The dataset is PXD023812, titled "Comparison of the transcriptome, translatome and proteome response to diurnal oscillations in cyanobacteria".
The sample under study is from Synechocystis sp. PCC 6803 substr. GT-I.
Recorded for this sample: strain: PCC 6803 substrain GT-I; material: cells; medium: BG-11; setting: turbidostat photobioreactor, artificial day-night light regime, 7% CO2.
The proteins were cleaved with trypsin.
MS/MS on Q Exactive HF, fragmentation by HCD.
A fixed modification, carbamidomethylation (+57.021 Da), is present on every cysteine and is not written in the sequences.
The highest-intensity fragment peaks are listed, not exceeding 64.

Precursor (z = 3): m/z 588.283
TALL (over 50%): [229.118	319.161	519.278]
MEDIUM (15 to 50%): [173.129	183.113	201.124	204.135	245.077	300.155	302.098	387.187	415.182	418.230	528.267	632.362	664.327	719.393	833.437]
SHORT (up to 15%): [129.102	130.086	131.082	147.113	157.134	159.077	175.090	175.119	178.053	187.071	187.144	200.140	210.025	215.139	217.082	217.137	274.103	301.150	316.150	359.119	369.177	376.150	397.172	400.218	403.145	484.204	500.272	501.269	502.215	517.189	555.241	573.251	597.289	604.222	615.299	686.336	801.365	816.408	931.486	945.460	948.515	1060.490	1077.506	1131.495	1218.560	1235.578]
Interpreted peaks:
147.113	y1 +K
204.135	y2 +G
319.161	y3 +N(+0.98)
418.230	y4 +V
519.278	y5 +T
632.362	y6 +I
719.393	y7 +S
833.437	y8 +N
1077.506	y10 +DE
1235.578	y12 +SA
229.118	b2 +LD
300.155	b3 +A
415.182	b4 +D
528.267	b5 +I
615.299	b6 +S
686.336	b7 +A
801.365	b8 +D
129.102	y1-H2O
130.086	y1-NH3
301.150	y3-H2O
400.218	y4-H2O
501.269	y5-H2O
816.408	y8-NH3
945.460	y9-NH3
1060.490	y10-NH3
1218.560	y12-NH3
397.172	b4-H2O
597.289	b6-H2O
201.124	a2
387.187	a4
500.272	a5
131.082	internal SA-CO
159.077	internal SA
187.071	internal DA
187.144	internal IT-CO
215.139	internal IT
217.082	internal DE-CO
245.077	internal DE
274.103	internal SAD
302.098	internal DAD
316.150	internal DIS
359.119	internal DEN
403.145	internal SADE
Best hit: LDADISADENSITVN(+0.98)GK [99%]
Molecular formula: C72H119N19O32
Intensity explained: 82%
Measured neutral mass: 1761.827 Da